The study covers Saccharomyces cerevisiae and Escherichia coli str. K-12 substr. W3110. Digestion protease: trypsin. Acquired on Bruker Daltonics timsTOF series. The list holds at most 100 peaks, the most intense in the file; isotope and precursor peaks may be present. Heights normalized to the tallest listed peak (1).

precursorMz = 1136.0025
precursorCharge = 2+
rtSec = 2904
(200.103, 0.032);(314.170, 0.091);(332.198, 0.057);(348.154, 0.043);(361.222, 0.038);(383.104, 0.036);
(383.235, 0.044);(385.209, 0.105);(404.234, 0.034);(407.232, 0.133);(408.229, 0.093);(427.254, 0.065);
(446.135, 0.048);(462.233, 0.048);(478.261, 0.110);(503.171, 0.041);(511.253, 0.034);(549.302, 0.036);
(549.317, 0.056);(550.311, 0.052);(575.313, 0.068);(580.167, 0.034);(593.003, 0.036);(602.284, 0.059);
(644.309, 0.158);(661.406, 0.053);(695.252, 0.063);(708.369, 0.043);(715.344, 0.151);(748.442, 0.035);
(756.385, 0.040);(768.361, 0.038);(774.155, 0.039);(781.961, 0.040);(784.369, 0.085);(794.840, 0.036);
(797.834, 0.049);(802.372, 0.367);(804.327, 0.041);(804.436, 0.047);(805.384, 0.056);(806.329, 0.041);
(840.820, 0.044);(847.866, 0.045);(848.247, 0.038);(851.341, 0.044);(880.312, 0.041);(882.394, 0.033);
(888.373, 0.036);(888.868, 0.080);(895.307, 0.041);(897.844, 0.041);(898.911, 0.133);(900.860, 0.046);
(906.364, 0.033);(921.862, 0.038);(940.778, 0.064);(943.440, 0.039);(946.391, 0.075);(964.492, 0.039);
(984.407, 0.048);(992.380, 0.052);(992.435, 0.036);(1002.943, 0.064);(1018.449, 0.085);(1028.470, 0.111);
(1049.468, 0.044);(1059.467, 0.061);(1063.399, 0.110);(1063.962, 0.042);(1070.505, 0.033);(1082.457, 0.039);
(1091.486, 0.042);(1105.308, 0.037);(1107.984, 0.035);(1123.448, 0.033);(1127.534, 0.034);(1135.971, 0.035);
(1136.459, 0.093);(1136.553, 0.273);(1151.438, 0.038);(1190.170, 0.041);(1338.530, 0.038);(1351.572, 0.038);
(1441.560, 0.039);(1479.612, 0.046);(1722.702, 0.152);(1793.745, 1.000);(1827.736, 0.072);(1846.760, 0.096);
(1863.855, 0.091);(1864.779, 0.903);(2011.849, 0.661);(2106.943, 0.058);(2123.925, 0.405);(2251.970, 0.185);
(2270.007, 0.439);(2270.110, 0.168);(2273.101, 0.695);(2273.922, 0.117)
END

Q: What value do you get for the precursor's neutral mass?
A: A neutral mass of 2269.990 Da follows from (m/z − 1.00728) × 2.

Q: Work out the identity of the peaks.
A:
y4+ 407.232
y5+ 478.261
y6+ 549.302
b3+ 314.170
b4+ 427.254
b6+ 644.309
b7+ 715.344
b8+ 802.372
b10+ 1028.470
b12+ 1351.572
b13+ 1479.612
b15+ 1722.702
b16+ 1793.745
b17+ 1864.779
b18+ 2011.849
y17-NH3+ 1827.736
y20-H2O+ 2123.925
b8-H2O+ 784.369
b17-H2O+ 1846.760
b19-H2O+ 2106.943
internal QA 200.103
internal AFL 332.198

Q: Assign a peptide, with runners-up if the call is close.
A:
  EALLGC[Carbamidomethyl]ASPEC[Carbamidomethyl]YQDQAAFLGA 98%

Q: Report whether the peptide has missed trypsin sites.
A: There are none.